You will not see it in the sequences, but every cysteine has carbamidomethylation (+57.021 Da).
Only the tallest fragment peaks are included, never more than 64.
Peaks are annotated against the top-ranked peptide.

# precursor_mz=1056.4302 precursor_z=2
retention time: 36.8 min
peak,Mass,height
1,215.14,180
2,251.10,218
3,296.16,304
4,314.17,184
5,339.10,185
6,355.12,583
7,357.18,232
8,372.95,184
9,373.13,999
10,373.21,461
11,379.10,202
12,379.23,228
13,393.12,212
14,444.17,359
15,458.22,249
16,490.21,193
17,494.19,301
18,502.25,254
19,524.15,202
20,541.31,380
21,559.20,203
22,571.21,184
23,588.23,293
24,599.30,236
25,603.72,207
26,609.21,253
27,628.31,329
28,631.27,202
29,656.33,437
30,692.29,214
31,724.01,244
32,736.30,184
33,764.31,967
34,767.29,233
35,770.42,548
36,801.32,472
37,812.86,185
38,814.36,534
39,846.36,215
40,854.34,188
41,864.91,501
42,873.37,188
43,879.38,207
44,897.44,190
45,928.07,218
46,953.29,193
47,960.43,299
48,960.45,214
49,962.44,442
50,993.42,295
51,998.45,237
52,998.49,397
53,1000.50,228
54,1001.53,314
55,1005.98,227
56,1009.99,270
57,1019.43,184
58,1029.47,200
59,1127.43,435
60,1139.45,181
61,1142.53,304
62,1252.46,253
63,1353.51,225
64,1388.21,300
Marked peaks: [(355.12, "b3-H2O"), (373.13, "b3"), (599.30, "b5"), (814.36, "y7"), (1252.46, "y10"), (1353.51, "y11")]
Proposed peptides:
1. EDQLLCTDCYSNEYSSK [about even]
Observed mass: 2110.846 Da

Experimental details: Material from Homo sapiens was analysed. The digestion used trypsin. For these measurements the instrument was autoflex.